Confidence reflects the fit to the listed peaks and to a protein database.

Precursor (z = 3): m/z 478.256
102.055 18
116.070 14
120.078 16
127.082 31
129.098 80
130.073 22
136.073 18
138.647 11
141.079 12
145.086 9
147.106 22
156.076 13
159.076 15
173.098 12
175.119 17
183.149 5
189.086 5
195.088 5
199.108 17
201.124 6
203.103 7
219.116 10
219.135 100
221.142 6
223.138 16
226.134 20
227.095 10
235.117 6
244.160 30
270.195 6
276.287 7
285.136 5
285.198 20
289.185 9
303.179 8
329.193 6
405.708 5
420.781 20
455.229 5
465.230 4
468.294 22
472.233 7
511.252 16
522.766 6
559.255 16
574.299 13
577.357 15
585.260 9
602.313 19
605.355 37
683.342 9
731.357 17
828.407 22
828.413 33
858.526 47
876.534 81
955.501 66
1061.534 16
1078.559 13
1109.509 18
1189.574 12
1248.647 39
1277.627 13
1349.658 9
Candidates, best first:
#1 RIPTHPETEQPK | 0.99
PTMs: none | Chemical formula: C62H101N19O20 | Calculated mass: 1431.7470 Da | Matched intensity: 21% | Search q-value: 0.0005 | Neutral mass: 1431.746 Da | Termini: one end was not made by the enzyme
Identified fragments:
102.055 18 imm E
116.070 14 none
120.078 16 none
127.082 31 none
129.098 80 none
130.073 22 none
136.073 18 none
138.647 11 none
141.079 12 none
145.086 9 none
147.106 22 none
156.076 13 none
159.076 15 none
173.098 12 none
175.119 17 b3-H2O²⁺
183.149 5 none
189.086 5 none
195.088 5 none
199.108 17 none
201.124 6 none
203.103 7 none
219.116 10 none
219.135 100 none
221.142 6 none
223.138 16 none
226.134 20 b4-NH3²⁺
227.095 10 none
235.117 6 none
244.160 30 none
270.195 6 b2
276.287 7 none
285.136 5 none
285.198 20 none
289.185 9 none
303.179 8 b5²⁺
329.193 6 none
405.708 5 y7-H2O²⁺
420.781 20 none
455.229 5 none
465.230 4 none
468.294 22 b4
472.233 7 none
511.252 16 none
522.766 6 b9-NH3²⁺
559.255 16 none
574.299 13 none
577.357 15 a5
585.260 9 none
602.313 19 y5
605.355 37 b5
683.342 9 none
731.357 17 y6
828.407 22 none
828.413 33 y7
858.526 47 none
876.534 81 none
955.501 66 none
1061.534 16 b9
1078.559 13 none
1109.509 18 none
1189.574 12 b10
1248.647 39 none
1277.627 13 none
1349.658 9 none

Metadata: The protease used was trypsin.